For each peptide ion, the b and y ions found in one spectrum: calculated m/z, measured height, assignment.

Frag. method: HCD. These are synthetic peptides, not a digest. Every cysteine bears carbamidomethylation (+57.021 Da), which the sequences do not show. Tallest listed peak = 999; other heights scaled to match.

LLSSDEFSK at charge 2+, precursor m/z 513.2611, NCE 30
147.113 10 y1+
227.175 170 b2+
234.145 40 y2+
381.213 60 y3+
510.256 50 y4+
625.283 40 y5+
712.315 80 y6+
799.347 999 y7+
912.431 160 y8+

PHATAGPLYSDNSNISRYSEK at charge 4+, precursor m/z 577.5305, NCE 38
147.113 161 y1+
235.119 202 b2+
268.135 30 b6++
276.155 30 y2+
306.156 50 b3+
316.661 121 b7++
363.187 91 y3+
407.204 61 b4+
438.209 40 y11+++
441.738 20 y7++
478.241 50 b5+
498.759 20 y8++
526.251 50 y4+
535.262 999 b6+
542.275 50 y9++
599.297 151 y10++
632.315 40 b7+
634.306 10 y17+++
656.810 101 y11++
682.352 61 y5+
700.326 232 y12++
745.399 202 b8+
769.384 272 y6+
781.858 141 y13++
838.400 20 y14++
882.468 121 y7+
996.511 121 y8+
1083.543 101 y9+
1197.586 50 y10+
1312.613 30 y11+
1399.645 40 y12+

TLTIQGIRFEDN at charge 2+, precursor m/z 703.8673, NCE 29
133.061 170 y1+
215.139 999 b2+
248.088 200 y2+
316.187 709 b3+
680.300 360 y5+
850.405 969 y7+
978.464 989 y8+
1091.548 320 y9+
1159.647 180 b10+
1192.596 919 y10+

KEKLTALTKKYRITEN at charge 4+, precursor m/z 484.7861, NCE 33
133.061 999 y1+
258.145 96 b2+
300.689 41 b5++
386.240 68 b3+
443.274 82 b8++
499.324 82 b4+
507.321 41 b9++
526.298 68 y8++
559.014 41 b14+++
576.822 205 y9++
602.028 342 b15+++
603.347 55 y15+++
633.364 287 y10++
668.883 315 y11++
719.407 219 y12++
795.400 192 y6+
885.540 55 b8+
923.495 82 y7+

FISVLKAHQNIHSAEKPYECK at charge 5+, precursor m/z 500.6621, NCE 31
147.113 351 y1+
261.160 278 b2+
307.143 592 y2+
348.192 55 b3+
348.655 647 y5++
412.702 92 y6++
416.861 55 y10+++
436.186 111 y3+
535.256 74 y13+++
556.258 462 y9++
580.942 389 y14+++
599.249 333 y4+
604.621 444 y15+++
624.788 259 y10++
647.320 611 y16+++
681.330 130 y11++
685.014 999 y17+++
696.302 943 y5+
718.037 111 y18+++
738.351 130 y12++
747.048 333 y19+++
802.380 130 y13++
824.397 111 y6+
870.910 166 y14++
902.497 111 b16++
906.428 296 y15++
953.440 92 y7+
970.476 55 y16++
1024.477 130 y8+
1111.509 148 y9+
1248.568 55 y10+

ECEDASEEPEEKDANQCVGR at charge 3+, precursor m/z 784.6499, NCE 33
175.119 30 y1+
232.140 100 y2+
290.081 170 b2+
331.209 30 y3+
491.239 130 y4+
524.254 80 y9++
588.775 90 y10++
619.298 90 y5+
653.296 30 y11++
701.823 999 y12++
733.341 90 y6+
766.344 210 y13++
804.378 210 y7+
830.865 160 y14++
874.381 579 y15++
909.900 250 y16++
919.405 310 y8+
967.413 320 y17++
1031.935 290 y18++
1047.500 140 y9+
1176.543 80 y10+
1402.638 200 y12+

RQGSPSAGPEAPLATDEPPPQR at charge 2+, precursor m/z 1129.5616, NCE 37
175.119 160 y1+
285.167 30 b2+
400.230 50 y3+
429.220 40 b4+
497.283 100 y4+
519.752 30 b11++
594.336 999 y5+
684.342 30 b7+
723.378 180 y6+
741.364 30 b8+
838.405 20 y7+
939.453 70 y8+
967.459 150 b10+
1010.490 40 y9+
1038.496 80 b11+
1220.627 80 y11+
1291.664 80 y12+
1420.707 30 y13+
1517.759 30 y14+
1535.745 330 b16+
1664.787 150 b17+
1761.840 20 b18+

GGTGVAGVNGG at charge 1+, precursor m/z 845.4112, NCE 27
247.104 421 y3+
273.119 140 b4+
372.188 245 b5+
403.194 280 y5+
443.225 491 b6+
474.231 999 y6+
500.246 333 b7+
573.299 105 y7+
599.315 894 b8+
630.321 105 y8+
713.358 333 b9+
731.368 123 y9+
770.379 193 b10+

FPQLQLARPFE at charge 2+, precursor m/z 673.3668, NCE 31
148.060 20 y1+
245.128 220 b2+
295.129 30 y2+
373.187 210 b3+
392.182 230 y3+
477.780 50 b8++
486.271 130 b4+
487.277 30 y8++
526.306 60 b9++
548.283 190 y4+
551.306 40 y9++
599.840 999 b10++
614.330 80 b5+
619.320 350 y5+
727.414 40 b6+
732.404 370 y6+
798.451 20 b7+
860.462 509 y7+
954.552 110 b8+
973.547 500 y8+
1101.605 340 y9+
1198.658 50 y10+

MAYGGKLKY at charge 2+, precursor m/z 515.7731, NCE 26
182.081 160 y1+
203.085 579 b2+
310.176 70 y2+
333.203 20 y6++
366.148 100 b3+
414.734 679 y7++
423.170 20 b4+
423.260 30 y3+
425.236 100 b8++
450.253 250 y8++
608.286 30 b6+
608.377 90 y5+
665.398 529 y6+
721.370 110 b7+
828.461 999 y7+
849.465 120 b8+
899.499 440 y8+